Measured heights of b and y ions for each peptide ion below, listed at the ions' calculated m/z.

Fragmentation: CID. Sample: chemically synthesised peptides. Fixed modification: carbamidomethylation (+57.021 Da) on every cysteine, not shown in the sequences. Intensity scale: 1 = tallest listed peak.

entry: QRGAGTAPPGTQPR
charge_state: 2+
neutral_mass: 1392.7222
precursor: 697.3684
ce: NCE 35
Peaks
272.172[0.12] = y2
285.167[0.12] = b2
470.247[0.03] = b5
501.278[0.03] = y4
558.299[0.06] = y5
561.786[0.03] = b12^2+
571.295[0.06] = b6
633.339[0.12] = y13^2+
642.332[0.47] = b7
655.352[0.15] = y6
739.385[0.06] = b8
752.405[1.00] = y7
823.442[0.24] = y8
893.459[0.06] = b10
924.490[0.06] = y9
981.511[0.09] = y10
994.506[0.09] = b11
1052.548[0.06] = y11
1109.570[0.59] = y12
1122.565[0.29] = b12
1219.618[0.03] = b13
END

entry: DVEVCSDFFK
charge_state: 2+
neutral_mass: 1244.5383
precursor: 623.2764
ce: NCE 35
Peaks
215.103[0.23] = b2
294.181[0.07] = y2
344.145[0.40] = b3
402.173[0.07] = y6^2+
441.250[0.07] = y3
443.214[0.32] = b4
451.707[0.03] = y7^2+
516.229[0.42] = y8^2+
556.277[0.12] = y4
565.763[0.04] = y9^2+
603.244[0.14] = b5
643.309[0.30] = y5
690.276[0.04] = b6
803.339[1.00] = y6
805.303[0.06] = b7
902.408[0.66] = y7
952.372[0.10] = b8
1031.450[0.67] = y8
1099.440[0.11] = b9
END

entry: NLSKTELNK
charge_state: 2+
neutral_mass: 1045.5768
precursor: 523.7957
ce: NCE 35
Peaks
228.134[0.21] = b2
261.156[0.06] = y2
315.166[0.06] = b3
366.716[0.01] = y6^2+
374.240[0.14] = y3
410.232[0.20] = y7^2+
443.261[0.01] = b4
466.774[0.20] = y8^2+
503.282[0.07] = y4
544.309[0.01] = b5
604.330[0.34] = y5
673.352[0.11] = b6
732.425[0.21] = y6
786.436[0.09] = b7
819.457[1.00] = y7
900.479[0.09] = b8
END

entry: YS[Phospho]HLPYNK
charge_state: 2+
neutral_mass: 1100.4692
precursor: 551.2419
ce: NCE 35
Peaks
261.156[0.06] = y2
291.110[0.01] = b4^2+
317.682[0.02] = y5^2+
331.069[0.04] = b2
339.636[0.02] = b5^2+
386.211[0.58] = y6^2+
421.168[0.03] = b6^2+
424.219[0.06] = y3
468.128[0.05] = b3
469.710[0.10] = y7^2+
478.189[0.19] = b7^2+
521.272[1.00] = y4
581.212[0.26] = b4
634.356[0.24] = y5
678.265[0.03] = b5
771.415[0.08] = y6
841.328[0.04] = b6
938.413[0.02] = y7
955.371[0.05] = b7
END

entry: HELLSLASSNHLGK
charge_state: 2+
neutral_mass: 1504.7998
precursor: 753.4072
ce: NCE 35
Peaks
267.109[0.32] = b2
317.218[0.09] = y3
380.193[0.19] = b3
454.277[0.05] = y4
493.277[0.35] = b4
507.272[0.02] = y10^2+
563.814[0.04] = y11^2+
568.320[0.06] = y5
580.309[0.16] = b5
595.302[0.32] = b11^2+
620.356[0.05] = y12^2+
651.844[0.37] = b12^2+
655.352[0.19] = y6
680.354[0.27] = b13^2+
684.878[0.30] = y13^2+
693.393[0.32] = b6
742.384[0.44] = y7
764.430[0.24] = b7
813.421[0.62] = y8
851.462[0.14] = b8
926.505[0.33] = y9
938.494[0.04] = b9
1013.537[1.00] = y10
1052.537[0.10] = b10
1126.621[0.56] = y11
1189.596[0.15] = b11
1239.706[0.93] = y12
1302.680[0.22] = b12
1359.702[0.08] = b13
1368.748[0.09] = y13
END

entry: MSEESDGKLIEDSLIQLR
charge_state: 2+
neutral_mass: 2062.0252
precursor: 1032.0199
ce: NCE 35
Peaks
348.122[0.02] = b3
416.262[0.12] = y3
477.165[0.05] = b4
529.346[0.14] = y4
545.758[0.03] = b10^2+
564.197[0.02] = b5
610.279[0.02] = b11^2+
642.430[0.08] = y5
664.401[0.02] = y11^2+
679.224[0.15] = b6
692.912[0.12] = y12^2+
711.309[0.02] = b13^2+
729.462[0.90] = y6
736.245[0.05] = b7
750.425[0.04] = y13^2+
767.851[0.01] = b14^2+
793.941[0.19] = y14^2+
824.393[0.01] = b15^2+
844.489[0.42] = y7
858.462[0.23] = y15^2+
864.340[0.20] = b8
888.422[0.03] = b16^2+
922.984[0.22] = y16^2+
944.964[0.03] = b17^2+
966.500[0.14] = y17^2+
973.531[0.94] = y8
977.424[0.47] = b9
1086.615[0.86] = y9
1090.509[0.34] = b10
1199.699[1.00] = y10
1219.551[0.16] = b11
1327.794[0.12] = y11
1334.578[0.51] = b12
1384.816[0.65] = y12
1421.610[0.03] = b13
1499.843[0.13] = y13
1534.694[0.07] = b14
1586.875[0.09] = y14
1647.778[0.12] = b15
1715.917[0.01] = y15
1775.837[0.04] = b16
1888.921[0.06] = b17
END

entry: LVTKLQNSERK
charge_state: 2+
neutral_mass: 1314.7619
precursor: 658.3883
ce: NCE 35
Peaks
213.160[0.06] = b2
303.214[0.11] = y2
314.207[0.05] = b3
317.169[0.02] = y5^2+
432.257[0.03] = y3
437.741[0.03] = y7^2+
442.302[0.09] = b4
442.764[0.03] = b8^2+
501.788[0.17] = y8^2+
519.289[0.12] = y4
552.312[1.00] = y9^2+
555.386[0.14] = b5
585.336[0.37] = b10^2+
601.846[0.09] = y10^2+
633.331[0.21] = y5
683.445[0.06] = b6
761.390[0.36] = y6
797.488[0.02] = b7
874.474[0.48] = y7
1002.569[0.11] = y8
1013.563[0.07] = b9
1103.617[0.19] = y9
END

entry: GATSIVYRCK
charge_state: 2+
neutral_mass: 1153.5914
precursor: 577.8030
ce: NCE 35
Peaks
230.114[0.04] = b3
307.143[0.07] = y2
317.146[0.03] = b4
363.192[0.03] = y5^2+
419.734[0.08] = y6^2+
430.230[0.06] = b5
463.245[0.48] = y3
504.750[0.10] = b9^2+
513.774[0.54] = y8^2+
529.298[0.03] = b6
549.292[0.04] = y9^2+
626.308[0.56] = y4
692.361[0.01] = b7
725.376[1.00] = y5
838.460[0.23] = y6
848.462[0.14] = b8
925.492[0.14] = y7
1008.493[0.07] = b9
1026.540[0.11] = y8
END

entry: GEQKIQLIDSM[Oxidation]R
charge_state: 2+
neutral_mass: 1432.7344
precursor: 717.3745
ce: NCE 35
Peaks
315.130[0.08] = b3
322.154[0.05] = y2
409.186[0.54] = y3
439.724[0.10] = y7^2+
443.225[0.10] = b4
524.213[0.43] = y4
556.309[0.35] = b5
560.313[0.19] = y9^2+
624.342[0.33] = y10^2+
637.297[0.28] = y5
684.367[0.24] = b6
750.381[0.30] = y6
797.452[0.17] = b7
878.440[1.00] = y7
910.536[0.33] = b8
991.524[0.47] = y8
1025.563[0.56] = b9
1119.619[0.16] = y9
END